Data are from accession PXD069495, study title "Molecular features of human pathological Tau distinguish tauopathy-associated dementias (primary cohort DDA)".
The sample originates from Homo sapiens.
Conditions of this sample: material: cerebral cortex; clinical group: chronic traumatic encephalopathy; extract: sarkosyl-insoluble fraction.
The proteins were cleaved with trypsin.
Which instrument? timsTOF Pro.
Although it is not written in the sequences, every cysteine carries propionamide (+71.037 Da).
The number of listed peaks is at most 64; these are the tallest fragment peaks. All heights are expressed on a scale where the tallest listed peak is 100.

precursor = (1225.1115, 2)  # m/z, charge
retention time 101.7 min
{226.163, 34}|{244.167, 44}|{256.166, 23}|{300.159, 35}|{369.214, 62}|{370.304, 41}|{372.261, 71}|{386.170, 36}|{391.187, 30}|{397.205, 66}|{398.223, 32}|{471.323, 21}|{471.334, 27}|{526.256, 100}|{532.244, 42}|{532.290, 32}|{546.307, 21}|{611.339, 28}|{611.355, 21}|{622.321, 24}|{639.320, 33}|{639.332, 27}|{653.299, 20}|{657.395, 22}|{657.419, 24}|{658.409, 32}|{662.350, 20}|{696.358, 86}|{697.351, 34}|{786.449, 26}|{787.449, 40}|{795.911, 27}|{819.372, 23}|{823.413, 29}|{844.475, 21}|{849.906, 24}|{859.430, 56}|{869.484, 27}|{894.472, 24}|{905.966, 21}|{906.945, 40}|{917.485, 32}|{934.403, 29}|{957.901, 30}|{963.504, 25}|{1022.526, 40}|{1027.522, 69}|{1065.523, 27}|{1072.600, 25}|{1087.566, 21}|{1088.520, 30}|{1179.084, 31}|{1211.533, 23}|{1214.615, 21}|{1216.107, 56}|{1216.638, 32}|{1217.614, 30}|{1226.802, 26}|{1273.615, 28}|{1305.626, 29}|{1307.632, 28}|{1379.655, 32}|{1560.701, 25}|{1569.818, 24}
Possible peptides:
* (-18.01)-ETAIELGYLTAEQFDEWVKPK (toss-up, 60%)
Measured neutral mass: 2448.208 Da
Assignments: 244.167 -> y2, 372.261 -> y3, 471.334 -> y4, 657.419 -> y5, 786.449 -> y6, 1305.626 -> y10, 795.911 -> y13++, 905.966 -> y15++, 397.205 -> b4, 526.256 -> b5, 639.332 -> b6, 696.358 -> b7, 859.430 -> b8, 1273.615 -> b12, 369.214 -> a4, 611.339 -> a6, 1216.107 -> precursor-H2O++